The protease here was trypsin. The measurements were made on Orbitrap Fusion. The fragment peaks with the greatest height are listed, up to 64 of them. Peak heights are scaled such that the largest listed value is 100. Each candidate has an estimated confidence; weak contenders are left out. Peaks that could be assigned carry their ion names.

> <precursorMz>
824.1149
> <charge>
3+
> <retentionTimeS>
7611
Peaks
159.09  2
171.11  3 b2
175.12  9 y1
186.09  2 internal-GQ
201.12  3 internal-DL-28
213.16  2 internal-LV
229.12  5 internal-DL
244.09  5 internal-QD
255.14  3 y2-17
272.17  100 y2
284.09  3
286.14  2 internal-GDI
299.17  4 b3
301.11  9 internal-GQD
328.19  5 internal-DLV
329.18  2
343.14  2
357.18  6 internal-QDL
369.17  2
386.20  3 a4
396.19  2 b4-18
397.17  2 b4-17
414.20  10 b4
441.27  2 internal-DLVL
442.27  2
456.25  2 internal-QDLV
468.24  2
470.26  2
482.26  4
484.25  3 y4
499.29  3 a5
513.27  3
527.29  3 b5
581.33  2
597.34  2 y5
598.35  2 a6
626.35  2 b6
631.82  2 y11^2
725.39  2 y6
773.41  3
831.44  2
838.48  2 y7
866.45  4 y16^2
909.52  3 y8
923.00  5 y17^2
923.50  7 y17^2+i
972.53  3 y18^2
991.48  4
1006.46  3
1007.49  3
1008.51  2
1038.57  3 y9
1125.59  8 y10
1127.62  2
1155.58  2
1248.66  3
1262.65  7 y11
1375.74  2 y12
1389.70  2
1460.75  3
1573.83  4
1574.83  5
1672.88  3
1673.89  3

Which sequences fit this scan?
IGQDLVLAGDILHSEALQLPDPR (confidence 99%)

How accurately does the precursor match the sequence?
The computed m/z is 824.1149; the error is therefore +0.1 ppm.

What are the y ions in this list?
y1, y2, y4, y5, y6, y7, y8, y9, y10, y11, y12, y16, y17 and y18.